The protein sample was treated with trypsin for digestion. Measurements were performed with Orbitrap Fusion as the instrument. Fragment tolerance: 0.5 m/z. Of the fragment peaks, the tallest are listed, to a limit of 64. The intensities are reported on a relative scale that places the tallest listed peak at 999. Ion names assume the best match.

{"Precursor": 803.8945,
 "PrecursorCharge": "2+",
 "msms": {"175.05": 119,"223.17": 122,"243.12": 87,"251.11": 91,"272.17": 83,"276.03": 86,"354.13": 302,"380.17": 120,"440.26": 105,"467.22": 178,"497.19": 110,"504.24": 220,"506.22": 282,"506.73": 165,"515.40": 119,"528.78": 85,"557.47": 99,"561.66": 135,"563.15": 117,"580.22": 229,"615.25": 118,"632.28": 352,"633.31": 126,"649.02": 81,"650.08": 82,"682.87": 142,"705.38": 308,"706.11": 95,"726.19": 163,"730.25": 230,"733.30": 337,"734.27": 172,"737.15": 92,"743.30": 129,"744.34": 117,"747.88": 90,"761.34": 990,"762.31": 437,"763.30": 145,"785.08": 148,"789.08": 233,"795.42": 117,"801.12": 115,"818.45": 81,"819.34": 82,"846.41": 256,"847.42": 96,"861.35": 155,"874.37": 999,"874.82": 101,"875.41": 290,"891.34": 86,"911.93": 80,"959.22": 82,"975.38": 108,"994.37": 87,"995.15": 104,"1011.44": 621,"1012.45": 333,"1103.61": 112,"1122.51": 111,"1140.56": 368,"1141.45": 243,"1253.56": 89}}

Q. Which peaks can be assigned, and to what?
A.
mz,ion
175.05,y1
504.24,y4
632.28,y5
761.34,y6
874.37,y7
1011.44,y8
506.22,y8++
1140.56,y9
1253.56,y10
354.13,b3
467.22,b4
733.30,b6
846.41,b7
975.38,b8
1103.61,b9
615.25,y5-NH3
743.30,y6-H2O
1122.51,y9-H2O
818.45,a7
633.31,y5 iso1
734.27,b6 iso1
762.31,y6 iso1
847.42,b7 iso1
1012.45,y8 iso1
1141.45,y9 iso1

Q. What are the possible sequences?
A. (pyro)-QELLEHLEQSQNR
Estimated probability: 99%

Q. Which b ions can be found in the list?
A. b3, b4, b6, b7, b8 and b9.

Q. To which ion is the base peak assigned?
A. The m/z 874.37 peak is y7, meaning the last 7 residues (LEQSQNR), charge 1+.

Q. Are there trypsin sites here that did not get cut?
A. No missed sites.